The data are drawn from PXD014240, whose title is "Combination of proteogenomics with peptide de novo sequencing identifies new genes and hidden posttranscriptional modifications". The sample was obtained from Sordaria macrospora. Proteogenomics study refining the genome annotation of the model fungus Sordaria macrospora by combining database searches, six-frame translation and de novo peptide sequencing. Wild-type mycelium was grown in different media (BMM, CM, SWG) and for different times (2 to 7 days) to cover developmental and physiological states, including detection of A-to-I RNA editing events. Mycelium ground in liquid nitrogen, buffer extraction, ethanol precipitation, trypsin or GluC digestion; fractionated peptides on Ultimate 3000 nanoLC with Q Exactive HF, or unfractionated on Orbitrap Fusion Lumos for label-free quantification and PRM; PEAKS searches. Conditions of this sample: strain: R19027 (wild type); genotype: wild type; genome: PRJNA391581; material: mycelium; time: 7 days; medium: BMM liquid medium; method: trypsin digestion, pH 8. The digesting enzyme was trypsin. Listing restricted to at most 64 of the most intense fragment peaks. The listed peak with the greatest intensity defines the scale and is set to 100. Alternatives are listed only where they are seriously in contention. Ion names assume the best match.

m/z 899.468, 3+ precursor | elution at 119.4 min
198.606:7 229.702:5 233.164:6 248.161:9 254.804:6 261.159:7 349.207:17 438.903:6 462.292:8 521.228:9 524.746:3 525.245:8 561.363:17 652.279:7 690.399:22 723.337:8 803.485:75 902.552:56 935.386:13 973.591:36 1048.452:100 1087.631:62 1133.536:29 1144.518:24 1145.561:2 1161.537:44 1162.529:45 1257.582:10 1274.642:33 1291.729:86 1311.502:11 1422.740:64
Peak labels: 248.161 y2 +TK; 349.207 y3 +T; 462.292 y4 +L; 561.363 y5 +V; 690.399 y6 +E; 803.485 y7 +L; 902.552 y8 +V; 973.591 y9 +A; 1087.631 y10 +N; 1291.729 y12 +GF; 261.159 b2 +IF; 1048.452 b9; 1161.537 b10 +L; 1144.518 b10-NH3; 1257.582 b11-NH3; 723.337 b13-NH3^2+; 233.164 a2
Suggested sequence: IFEKDADDNLLMGFNAVLEVLTTK (prob. 0.99)
Mods: none
Calculated monoisotopic mass: 2695.3779 Da
Intensity explained: 70%
Bonds covered: 13 of 23
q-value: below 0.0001
Precursor neutral mass: 2695.382 Da
Order taken from the database: I1-F2, E3-N9, L11-M12, G13-F14, T23-K24